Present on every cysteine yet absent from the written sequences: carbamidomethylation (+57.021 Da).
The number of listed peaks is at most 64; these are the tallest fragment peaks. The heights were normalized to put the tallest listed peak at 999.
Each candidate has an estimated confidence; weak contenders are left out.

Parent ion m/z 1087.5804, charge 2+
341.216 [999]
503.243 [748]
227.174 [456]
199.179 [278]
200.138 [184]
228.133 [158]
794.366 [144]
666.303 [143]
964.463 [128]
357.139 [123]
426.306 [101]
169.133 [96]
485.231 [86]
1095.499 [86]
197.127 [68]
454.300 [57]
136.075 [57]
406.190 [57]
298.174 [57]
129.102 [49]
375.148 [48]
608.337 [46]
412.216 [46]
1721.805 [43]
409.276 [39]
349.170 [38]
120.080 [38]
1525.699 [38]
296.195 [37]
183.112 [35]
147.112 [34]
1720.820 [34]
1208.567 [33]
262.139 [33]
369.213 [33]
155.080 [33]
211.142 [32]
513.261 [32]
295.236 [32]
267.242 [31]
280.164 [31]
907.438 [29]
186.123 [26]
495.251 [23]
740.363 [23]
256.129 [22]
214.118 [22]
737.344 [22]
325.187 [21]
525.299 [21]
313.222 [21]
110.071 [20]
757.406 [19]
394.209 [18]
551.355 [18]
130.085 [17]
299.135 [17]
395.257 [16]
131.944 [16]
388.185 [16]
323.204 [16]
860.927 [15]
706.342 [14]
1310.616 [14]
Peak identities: y(1)-H2O = 129.102, y(1)-NH3 = 130.085, immonium Y = 136.075, y(1) = 147.112, internal-PG = 155.080, internal-PV-CO = 169.133, internal-PV = 197.127, a(2) = 199.179, internal-LN-CO = 200.138, internal-LP = 211.142, b(2) = 227.174, internal-LN = 228.133, y(2) = 262.139, internal-PVT-H2O = 280.164, internal-PVT = 298.174, a(3) = 313.222, b(3)-H2O = 323.204, internal-NLP = 325.187, b(3) = 341.216, y(3) = 349.170, internal-PGSD = 357.139, y(4)-H2O = 388.185, y(4) = 406.190, internal-PVTN = 412.216, a(4) = 426.306, b(4) = 454.300, y(5)-H2O = 485.231, y(5) = 503.243, internal-PVTNT = 513.261, b(5) = 551.355, y(6) = 666.303, y(7) = 737.344, y(8) = 794.366, y(17)²⁺ = 860.927, y(9) = 907.438, y(10) = 964.463, y(11) = 1095.499
Interpretation: LLNLPVTNTLMGLGAYPGSDK
Posterior probability: 0.99
Mods: none
Monoisotopic mass: 2173.1453 Da
Intensity explained: 86%
Bonds covered: 15 of 20
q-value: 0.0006
Neutral mass: 2173.146 Da

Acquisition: Digested with trypsin. Instrument of acquisition: Q Exactive. The software merged each recognised isotope cluster into one peak at charge 1.